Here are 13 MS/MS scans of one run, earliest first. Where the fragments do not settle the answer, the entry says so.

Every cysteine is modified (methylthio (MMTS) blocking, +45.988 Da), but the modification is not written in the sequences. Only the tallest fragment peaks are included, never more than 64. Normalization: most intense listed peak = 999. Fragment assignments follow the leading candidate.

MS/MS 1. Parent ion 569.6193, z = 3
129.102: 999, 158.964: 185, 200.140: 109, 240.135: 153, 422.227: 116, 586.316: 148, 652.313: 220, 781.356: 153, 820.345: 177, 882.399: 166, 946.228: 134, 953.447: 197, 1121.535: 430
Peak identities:
422.23 → y4
652.31 → y6
781.36 → y7
882.40 → y8
953.45 → y9
1121.54 → y11
586.32 → b5
129.10 → y1-18
240.14 → b2-18
200.14 → AK internal
Peptide: KEEAKPAATETETSSK (highly likely)
Theoretical neutral mass: 1705.8370 Da | Error: -0.6 ppm | Matched intensity: 84% | Backbone bonds with an ion: 6 of 15 | Species: Saccharomyces cerevisiae

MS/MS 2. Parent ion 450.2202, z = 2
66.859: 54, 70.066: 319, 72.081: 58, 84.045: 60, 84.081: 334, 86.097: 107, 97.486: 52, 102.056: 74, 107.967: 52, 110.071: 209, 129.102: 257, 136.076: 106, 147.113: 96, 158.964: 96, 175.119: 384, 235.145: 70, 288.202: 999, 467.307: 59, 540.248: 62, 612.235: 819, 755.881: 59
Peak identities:
175.12 → y1
288.20 → y2
612.24 → b5
84.05 → a1
86.10 → immonium L/I
Peptide: (-17.03)-QRDNDIR (more likely than not)

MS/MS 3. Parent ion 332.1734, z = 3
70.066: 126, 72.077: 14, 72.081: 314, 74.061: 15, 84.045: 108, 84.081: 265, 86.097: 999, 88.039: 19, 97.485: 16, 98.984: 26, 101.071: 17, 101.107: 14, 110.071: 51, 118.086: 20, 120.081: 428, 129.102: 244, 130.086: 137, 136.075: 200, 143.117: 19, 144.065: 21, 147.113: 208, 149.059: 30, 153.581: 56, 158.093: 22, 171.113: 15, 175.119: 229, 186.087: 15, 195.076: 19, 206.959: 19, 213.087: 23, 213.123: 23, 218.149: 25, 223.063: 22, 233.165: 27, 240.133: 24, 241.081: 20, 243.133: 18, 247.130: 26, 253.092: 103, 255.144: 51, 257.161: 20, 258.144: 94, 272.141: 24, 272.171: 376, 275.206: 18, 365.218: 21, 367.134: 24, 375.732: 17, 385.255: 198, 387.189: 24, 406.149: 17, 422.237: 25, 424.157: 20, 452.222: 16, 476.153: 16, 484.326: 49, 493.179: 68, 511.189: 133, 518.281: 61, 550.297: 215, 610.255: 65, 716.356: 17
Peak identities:
175.12 → y1
272.17 → y2
385.26 → y3
484.33 → y4
253.09 → b2
367.13 → b3
511.19 → b5
610.26 → b6
158.09 → y1-17
255.14 → y2-17
493.18 → b5-18
88.04 → a1
70.07 → immonium P
72.08 → immonium V
86.10 → immonium L/I
110.07 → immonium H
Peptide: DHNSGVLPR (almost certain)
Theoretical neutral mass: 993.4992 Da | Error: -0.8 ppm | Matched intensity: 51% | Backbone bonds with an ion: 6 of 8 | Species: Saccharomyces cerevisiae

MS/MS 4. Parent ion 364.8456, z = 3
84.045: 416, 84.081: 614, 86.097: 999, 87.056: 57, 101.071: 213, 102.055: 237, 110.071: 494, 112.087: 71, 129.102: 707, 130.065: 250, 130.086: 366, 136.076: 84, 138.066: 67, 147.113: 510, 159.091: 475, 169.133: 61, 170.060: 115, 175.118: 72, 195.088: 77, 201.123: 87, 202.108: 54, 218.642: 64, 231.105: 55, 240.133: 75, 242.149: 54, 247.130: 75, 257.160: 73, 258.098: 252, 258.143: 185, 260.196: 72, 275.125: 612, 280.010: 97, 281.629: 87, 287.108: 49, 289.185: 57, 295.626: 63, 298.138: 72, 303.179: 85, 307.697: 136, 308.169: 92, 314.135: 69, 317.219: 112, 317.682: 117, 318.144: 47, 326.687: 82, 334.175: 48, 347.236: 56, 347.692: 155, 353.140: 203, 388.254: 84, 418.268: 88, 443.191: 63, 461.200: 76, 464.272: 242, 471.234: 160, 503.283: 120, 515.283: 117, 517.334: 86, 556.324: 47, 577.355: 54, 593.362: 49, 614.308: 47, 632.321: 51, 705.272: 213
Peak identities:
147.11 → y1
388.25 → y3
503.28 → y4
632.32 → y5
275.13 → b2
138.07 → b2^2
461.20 → b3
231.11 → b3^2
295.63 → b4^2
705.27 → b5
353.14 → b5^2
129.10 → y1-18
130.09 → y1-17
257.16 → y2-18
258.14 → y2-17
614.31 → y5-18
443.19 → b3-18
247.13 → a2
242.15 → LQ internal
84.05 → immonium E-18
84.08 → immonium K-17
86.10 → immonium L/I
101.07 → immonium Q
102.06 → immonium E
110.07 → immonium H
159.09 → immonium W
Peptide: HHWEDLQK (almost certain)
Theoretical neutral mass: 1091.5148 Da | Error: +0.1 ppm | Matched intensity: 66% | Backbone bonds with an ion: 5 of 7 | Species: Saccharomyces cerevisiae

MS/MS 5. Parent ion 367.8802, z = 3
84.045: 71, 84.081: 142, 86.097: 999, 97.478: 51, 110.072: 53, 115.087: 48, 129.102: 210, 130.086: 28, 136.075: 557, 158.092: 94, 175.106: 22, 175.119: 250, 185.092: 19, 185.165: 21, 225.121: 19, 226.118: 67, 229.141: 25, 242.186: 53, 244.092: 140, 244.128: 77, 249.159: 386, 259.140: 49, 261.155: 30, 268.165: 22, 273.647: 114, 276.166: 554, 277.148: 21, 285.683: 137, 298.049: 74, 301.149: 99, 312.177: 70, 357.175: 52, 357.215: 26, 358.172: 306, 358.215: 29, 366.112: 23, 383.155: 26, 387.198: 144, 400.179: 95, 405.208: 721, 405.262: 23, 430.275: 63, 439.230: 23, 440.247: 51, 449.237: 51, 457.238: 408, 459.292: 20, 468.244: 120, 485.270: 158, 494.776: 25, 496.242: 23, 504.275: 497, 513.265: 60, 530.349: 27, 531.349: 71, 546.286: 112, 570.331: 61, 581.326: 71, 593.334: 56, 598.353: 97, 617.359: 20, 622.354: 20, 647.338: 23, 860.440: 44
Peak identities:
175.12 → y1
276.17 → y2
405.21 → y3
504.28 → y4
617.36 → y5
860.44 → y7
494.78 → y8^2
242.19 → b2
357.22 → b3
485.27 → b4
598.35 → b5
158.09 → y1-17
259.14 → y2-17
387.20 → y3-18
244.13 → y4-17^2
468.24 → b4-17
581.33 → b5-17
244.09 → DQ internal
357.18 → DQI internal
84.05 → immonium E-18
84.08 → immonium K-17
86.10 → immonium L/I
Peptide: LKDQIVETR (almost certain)
Theoretical neutral mass: 1100.6190 Da | Error: -0.2 ppm | Matched intensity: 55% | Backbone bonds with an ion: 8 of 8 | Species: Saccharomyces cerevisiae

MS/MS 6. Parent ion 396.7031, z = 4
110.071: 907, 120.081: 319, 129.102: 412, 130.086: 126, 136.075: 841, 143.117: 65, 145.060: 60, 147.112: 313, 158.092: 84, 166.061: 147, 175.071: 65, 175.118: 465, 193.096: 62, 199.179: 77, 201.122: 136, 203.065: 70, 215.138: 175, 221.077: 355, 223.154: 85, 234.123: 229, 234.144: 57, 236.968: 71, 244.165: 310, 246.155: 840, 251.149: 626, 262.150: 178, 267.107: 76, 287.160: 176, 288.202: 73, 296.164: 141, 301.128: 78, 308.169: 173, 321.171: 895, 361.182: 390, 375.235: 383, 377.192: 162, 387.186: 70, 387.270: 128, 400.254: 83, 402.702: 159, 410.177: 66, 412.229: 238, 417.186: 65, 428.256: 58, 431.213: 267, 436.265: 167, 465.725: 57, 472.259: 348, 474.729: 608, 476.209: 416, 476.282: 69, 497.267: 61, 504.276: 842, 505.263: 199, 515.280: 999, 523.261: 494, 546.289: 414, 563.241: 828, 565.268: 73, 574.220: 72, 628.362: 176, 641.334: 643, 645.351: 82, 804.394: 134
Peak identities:
175.12 → y1
262.15 → y2
375.24 → y3
504.28 → y4
641.33 → y5
321.17 → y5^2
804.39 → y6
402.70 → y6^2
431.21 → y7^2
474.73 → y8^2
251.15 → b2
308.17 → b3
523.26 → b5
158.09 → y1-17
465.73 → y8-18^2
377.19 → b4-18
223.15 → a2
145.06 → GS internal
201.12 → LS internal
267.11 → HE internal
301.13 → YH internal
410.18 → HGSQ internal
110.07 → immonium H
136.08 → immonium Y
Peptide: LHGSQLSGYHEISR (almost certain)
Theoretical neutral mass: 1582.7852 Da | Error: -1.2 ppm | Matched intensity: 48% | Backbone bonds with an ion: 11 of 13 | Species: Saccharomyces cerevisiae

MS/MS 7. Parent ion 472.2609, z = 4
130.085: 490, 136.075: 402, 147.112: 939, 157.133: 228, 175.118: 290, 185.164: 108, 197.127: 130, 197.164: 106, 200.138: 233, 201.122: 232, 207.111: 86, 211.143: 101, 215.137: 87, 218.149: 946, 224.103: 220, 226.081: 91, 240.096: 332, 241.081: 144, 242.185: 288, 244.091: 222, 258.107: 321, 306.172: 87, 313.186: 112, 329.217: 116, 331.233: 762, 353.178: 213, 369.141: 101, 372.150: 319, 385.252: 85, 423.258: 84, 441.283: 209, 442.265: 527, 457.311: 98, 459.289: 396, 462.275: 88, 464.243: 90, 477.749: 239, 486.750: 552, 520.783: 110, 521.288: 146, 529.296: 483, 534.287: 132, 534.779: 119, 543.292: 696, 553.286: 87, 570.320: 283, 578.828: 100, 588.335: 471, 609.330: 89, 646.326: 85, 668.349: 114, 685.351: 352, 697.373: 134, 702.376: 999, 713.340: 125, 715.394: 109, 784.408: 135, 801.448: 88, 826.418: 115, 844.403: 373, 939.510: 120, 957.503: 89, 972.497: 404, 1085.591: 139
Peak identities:
147.11 → y1
218.15 → y2
331.23 → y3
459.29 → y4
588.34 → y5
702.38 → y6
801.45 → y7
242.19 → b2
329.22 → b3
457.31 → b4
715.39 → b6
972.50 → b8
486.75 → b8^2
1085.59 → b9
543.29 → b9^2
130.09 → y1-17
200.14 → y2-18
201.12 → y2-17
441.28 → y4-18
442.27 → y4-17
570.32 → y5-18
685.35 → y6-17
784.41 → y7-17
826.42 → b7-17
477.75 → b8-18^2
534.29 → b9-18^2
534.78 → b9-17^2
226.08 → NE-18 internal
240.10 → EQ-18 internal
244.09 → NE internal
258.11 → EQ internal
313.19 → QLA internal
372.15 → NEQ internal
Peptide: KLSKEEQELVNEQLAK (almost certain)
Theoretical neutral mass: 1885.0157 Da | Error: -0.6 ppm | Matched intensity: 71% | Backbone bonds with an ion: 12 of 15 | Species: Saccharomyces cerevisiae

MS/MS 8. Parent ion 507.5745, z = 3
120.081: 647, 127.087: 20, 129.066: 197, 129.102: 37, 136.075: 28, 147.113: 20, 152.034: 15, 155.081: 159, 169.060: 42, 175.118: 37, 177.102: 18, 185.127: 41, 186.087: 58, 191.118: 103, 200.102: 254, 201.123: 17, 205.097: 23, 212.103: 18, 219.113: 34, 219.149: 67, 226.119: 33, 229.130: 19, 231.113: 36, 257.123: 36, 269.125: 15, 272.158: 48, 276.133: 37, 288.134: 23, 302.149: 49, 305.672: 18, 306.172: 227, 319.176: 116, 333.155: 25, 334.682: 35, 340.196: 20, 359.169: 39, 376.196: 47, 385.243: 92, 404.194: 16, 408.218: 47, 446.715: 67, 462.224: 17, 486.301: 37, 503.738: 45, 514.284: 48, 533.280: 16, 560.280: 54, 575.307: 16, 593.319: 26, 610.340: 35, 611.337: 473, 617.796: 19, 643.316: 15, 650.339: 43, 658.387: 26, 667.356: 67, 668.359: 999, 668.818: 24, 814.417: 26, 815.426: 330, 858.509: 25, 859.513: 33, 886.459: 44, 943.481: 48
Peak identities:
175.12 → y1
533.28 → y4
446.72 → y7^2
503.74 → y8^2
560.28 → y9^2
617.80 → y10^2
186.09 → b2
169.06 → b2-17
269.13 → b3-18
120.08 → immonium F
Peptide: GQTDINPFDDSRR (almost certain)
Theoretical neutral mass: 1519.7015 Da | Error: +0.1 ppm | Matched intensity: 19% | Backbone bonds with an ion: 7 of 12 | Species: Saccharomyces cerevisiae

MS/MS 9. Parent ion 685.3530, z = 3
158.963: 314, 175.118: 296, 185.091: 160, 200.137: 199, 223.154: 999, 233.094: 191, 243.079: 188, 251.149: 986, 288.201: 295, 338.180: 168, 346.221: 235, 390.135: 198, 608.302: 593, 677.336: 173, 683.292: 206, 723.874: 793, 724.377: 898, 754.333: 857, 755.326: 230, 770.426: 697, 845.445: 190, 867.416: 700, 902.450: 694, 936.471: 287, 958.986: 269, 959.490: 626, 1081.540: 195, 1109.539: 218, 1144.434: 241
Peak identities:
175.12 → y1
770.43 → y6
723.87 → y11^2
902.45 → y14^2
958.99 → y15^2
251.15 → b2
608.30 → b5
346.22 → b3-18
223.15 → a2
724.38 → y11^2 M+1
Peptide: HLIEDIREYDVPYHVR (highly likely)
Theoretical neutral mass: 2053.0381 Da | Error: -0.5 ppm | Matched intensity: 53% | Backbone bonds with an ion: 5 of 15 | Species: Saccharomyces cerevisiae

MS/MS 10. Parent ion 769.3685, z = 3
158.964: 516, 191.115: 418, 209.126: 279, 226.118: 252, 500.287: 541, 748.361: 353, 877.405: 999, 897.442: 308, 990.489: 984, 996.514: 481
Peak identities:
500.29 → y4
748.36 → y6
877.41 → y7
990.49 → y8
226.12 → PQ internal
Peptide: IKDYTFSEQGFIEM(+15.99)TPQQK (about even)

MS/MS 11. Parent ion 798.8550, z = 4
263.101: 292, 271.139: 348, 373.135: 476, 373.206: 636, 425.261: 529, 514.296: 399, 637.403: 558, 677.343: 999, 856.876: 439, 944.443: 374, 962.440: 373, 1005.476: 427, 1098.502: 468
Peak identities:
425.26 → y3
677.34 → y5
856.88 → y13^2
962.44 → b8
944.44 → b8-18
263.10 → DF internal
373.14 → DQE internal
Peptide: FTIDQEIDFENQDEEQEEYIHDLHR (about even)

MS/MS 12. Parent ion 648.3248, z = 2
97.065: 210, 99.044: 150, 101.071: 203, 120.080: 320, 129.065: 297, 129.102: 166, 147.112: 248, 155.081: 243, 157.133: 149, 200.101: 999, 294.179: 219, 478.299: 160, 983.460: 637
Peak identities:
147.11 → y1
294.18 → y2
478.30 → y4
983.46 → y8
129.07 → b2
200.10 → b3
129.10 → y1-18
101.07 → a2
120.08 → immonium F
Peptide: GAALDCLQALFK (almost certain)
Theoretical neutral mass: 1294.6414 Da | Error: -4.9 ppm | Matched intensity: 81% | Backbone bonds with an ion: 6 of 11 | Species: Saccharomyces cerevisiae

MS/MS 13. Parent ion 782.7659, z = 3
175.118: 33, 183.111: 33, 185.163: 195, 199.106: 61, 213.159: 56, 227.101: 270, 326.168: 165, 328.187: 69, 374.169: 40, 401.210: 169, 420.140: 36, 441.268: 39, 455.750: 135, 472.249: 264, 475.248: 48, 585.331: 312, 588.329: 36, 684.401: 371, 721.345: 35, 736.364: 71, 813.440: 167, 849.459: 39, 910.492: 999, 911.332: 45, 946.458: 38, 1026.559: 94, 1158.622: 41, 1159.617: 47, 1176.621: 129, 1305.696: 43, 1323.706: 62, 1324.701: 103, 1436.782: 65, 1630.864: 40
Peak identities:
175.12 → y1
401.21 → y3
472.25 → y4
585.33 → y5
684.40 → y6
813.44 → y7
910.49 → y8
455.75 → y8^2
213.16 → b2
328.19 → b3
441.27 → b4
588.33 → b5
1176.62 → b10
1323.71 → b11
1436.78 → b12
1158.62 → b10-18
1305.70 → b11-18
185.16 → a2
199.11 → PE-28 internal
227.10 → PE internal
326.17 → PEV internal
374.17 → PFE internal
1159.62 → b10-18 M+1
Peptide: VLDLFKPFESFLPEVIAPER (almost certain)
Theoretical neutral mass: 2345.2671 Da | Error: +3.7 ppm | Matched intensity: 87% | Backbone bonds with an ion: 13 of 19 | Species: Saccharomyces cerevisiae

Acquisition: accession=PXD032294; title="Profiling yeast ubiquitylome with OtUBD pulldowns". Biological source: Saccharomyces cerevisiae. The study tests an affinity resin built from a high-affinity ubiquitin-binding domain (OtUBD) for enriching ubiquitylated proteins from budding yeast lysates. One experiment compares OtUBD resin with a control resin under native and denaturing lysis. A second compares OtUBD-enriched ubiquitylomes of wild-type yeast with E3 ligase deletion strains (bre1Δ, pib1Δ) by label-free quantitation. Experimental condition: material: whole cell lysate, affinity pulldown eluate; medium: YPD; time: mid-exponential phase. Proteins were digested with trypsin. The instrument was Q Exactive.